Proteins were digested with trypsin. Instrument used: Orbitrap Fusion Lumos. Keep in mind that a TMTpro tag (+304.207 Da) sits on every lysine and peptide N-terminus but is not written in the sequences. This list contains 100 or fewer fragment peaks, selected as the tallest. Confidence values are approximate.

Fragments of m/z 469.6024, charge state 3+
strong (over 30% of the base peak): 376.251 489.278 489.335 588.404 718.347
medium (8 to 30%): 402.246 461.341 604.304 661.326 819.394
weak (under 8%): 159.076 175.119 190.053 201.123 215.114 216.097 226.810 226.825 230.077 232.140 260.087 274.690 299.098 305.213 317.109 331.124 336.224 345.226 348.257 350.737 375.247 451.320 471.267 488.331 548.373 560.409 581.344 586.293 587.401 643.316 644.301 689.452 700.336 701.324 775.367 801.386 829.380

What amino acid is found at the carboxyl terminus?
R, arginine.

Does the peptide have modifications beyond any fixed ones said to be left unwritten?
Negative.

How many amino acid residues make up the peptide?
The peptide is 12 residues long.

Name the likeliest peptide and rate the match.
- ALVTGGDSGIGR, probability 0.99

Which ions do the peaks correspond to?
{"b2": 489.335, "b1": 376.251, "y5": 489.278, "y8": 718.347, "b3": 588.404, "y9": 819.394, "y7": 661.326, "y4": 402.246, "y6": 604.304, "a2": 461.341, "a1": 348.257, "y3": 345.226, "a3": 560.409, "y2": 232.140, "int(TG)": 159.076, "y1": 175.119, "y2-NH3": 215.114, "b4": 689.452, "intact tag": 305.213, "y9-H2O": 801.386, "int(TGGD)": 331.124, "y8-H2O": 700.336, "int(TGG)": 216.097, "int(GGDS)": 317.109, "y5-H2O": 471.267, "y8-NH3": 701.324, "y6-H2O": 586.293, "int(GGD)": 230.077, "y7-H2O": 643.316, "int(GDS)": 260.087, "int(VT)": 201.123, "y7-NH3": 644.301}

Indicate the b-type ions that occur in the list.
b1, b2, b3 and b4.

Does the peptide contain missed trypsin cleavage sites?
No missed sites.

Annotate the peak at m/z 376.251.
m/z 376.251 is identified as b1, representing the first residue (A), charge 1+.